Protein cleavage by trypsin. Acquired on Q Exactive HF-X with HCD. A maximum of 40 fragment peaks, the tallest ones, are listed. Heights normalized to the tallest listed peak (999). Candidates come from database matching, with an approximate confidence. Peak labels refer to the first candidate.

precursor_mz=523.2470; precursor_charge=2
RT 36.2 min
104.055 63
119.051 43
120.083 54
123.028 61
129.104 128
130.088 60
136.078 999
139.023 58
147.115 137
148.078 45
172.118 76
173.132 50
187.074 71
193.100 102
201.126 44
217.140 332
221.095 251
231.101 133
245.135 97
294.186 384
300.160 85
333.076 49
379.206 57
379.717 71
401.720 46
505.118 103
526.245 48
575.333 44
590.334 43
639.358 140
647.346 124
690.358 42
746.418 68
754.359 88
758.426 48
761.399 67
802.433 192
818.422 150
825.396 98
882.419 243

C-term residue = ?
K (lysine).

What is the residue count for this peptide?
The peptide has 9 residues.

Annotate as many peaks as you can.
147.115 [y1 +K], 379.206 [y3 +TM], 526.245 [y4 +M[+15.9949]], 754.359 [y6 +DL], 825.396 [y7 +A], 882.419 [y8 +G], 221.095 [b2 +YG], 129.104 [y1-H2O], 130.088 [y1-NH3], 575.333 [y5-CH4SO], 690.358 [y6-CH4SO], 761.399 [y7-CH4SO], 818.422 [y8-CH4SO], 193.100 [a2], 187.074 [int(AD)], 300.160 [int(ADL)], 104.055 [imm M], 136.078 [imm Y]

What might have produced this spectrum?
YGADLM[+15.9949]TMK (0.95)

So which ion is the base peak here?
m/z 136.078 is identified as imm Y, representing the immonium ion of tyrosine.

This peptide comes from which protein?
Proline--tRNA ligase (proS, A0A2X0R1A9, Brochothrix thermosphacta), residues 89 to 97.

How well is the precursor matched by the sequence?
Using the theoretical m/z of 523.2383, one obtains an error of +16.7 ppm.

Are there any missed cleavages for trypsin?
No missed sites.